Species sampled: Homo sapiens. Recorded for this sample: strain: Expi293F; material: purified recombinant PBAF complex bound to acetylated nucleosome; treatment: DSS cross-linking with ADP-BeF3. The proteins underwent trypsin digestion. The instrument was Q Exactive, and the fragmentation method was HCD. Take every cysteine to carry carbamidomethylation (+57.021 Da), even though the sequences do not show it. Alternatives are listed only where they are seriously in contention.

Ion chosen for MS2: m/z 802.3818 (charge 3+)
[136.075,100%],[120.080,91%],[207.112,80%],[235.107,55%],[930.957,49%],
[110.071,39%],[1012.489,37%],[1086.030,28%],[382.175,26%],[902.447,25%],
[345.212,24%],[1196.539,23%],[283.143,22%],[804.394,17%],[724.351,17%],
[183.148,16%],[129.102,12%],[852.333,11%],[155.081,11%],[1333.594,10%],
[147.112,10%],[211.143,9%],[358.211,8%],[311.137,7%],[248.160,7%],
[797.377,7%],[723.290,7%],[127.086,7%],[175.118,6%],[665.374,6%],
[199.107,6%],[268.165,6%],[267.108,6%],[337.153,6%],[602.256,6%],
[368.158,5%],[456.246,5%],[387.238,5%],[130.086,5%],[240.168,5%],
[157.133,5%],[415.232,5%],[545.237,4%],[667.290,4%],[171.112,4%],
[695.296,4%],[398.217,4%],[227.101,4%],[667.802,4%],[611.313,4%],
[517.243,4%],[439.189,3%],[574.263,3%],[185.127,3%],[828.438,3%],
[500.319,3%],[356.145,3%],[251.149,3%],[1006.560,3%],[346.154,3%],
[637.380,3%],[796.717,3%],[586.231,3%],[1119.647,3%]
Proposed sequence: AYFYGPIFIHPEETEHEPTK (0.99)
Modified residues: none; Calculated mass: 2404.1376 Da; Mass error: -5.8 ppm; Matched intensity: 89%; Bonds covered: 11 of 19; Protein's organism: Homo sapiens; Peptide ends: one end was not made by the enzyme
Identified fragments: 110.07 (immonium H) | 120.08 (immonium F) | 127.09 (internal GP-CO) | 129.10 (y1-H2O) | 130.09 (y1-NH3) | 136.08 (immonium Y) | 147.11 (y1) | 155.08 (internal GP) | 171.11 (internal PT-CO) | 183.15 (internal PI-CO) | 199.11 (internal PT) | 207.11 (a2) | 211.14 (internal PI) | 227.10 (internal PE) | 235.11 (b2) | 248.16 (y2) | 251.15 (internal IH) | 267.11 (internal EH) | 268.17 (internal GPI) | 283.14 (internal YF-CO) | 311.14 (internal YF) | 345.21 (y3) | 356.15 (internal PEE) | 358.21 (internal PIF) | 368.16 (internal FYG) | 382.18 (b3) | 398.22 (internal FIH) | 415.23 (internal GPIF) | 456.25 (y4-H2O) | 517.24 (a4) | 545.24 (b4) | 574.26 (a5) | 586.23 (internal PEETE) | 602.26 (b5) | 611.31 (y5) | 723.29 (internal PEETEH) | 724.35 (y18^3+) | 797.38 (y13^2+) | 902.45 (y15^2+) | 930.96 (y16^2+) | 1012.49 (y17^2+) | 1086.03 (y18^2+) | 1196.54 (y10) | 1333.59 (y11)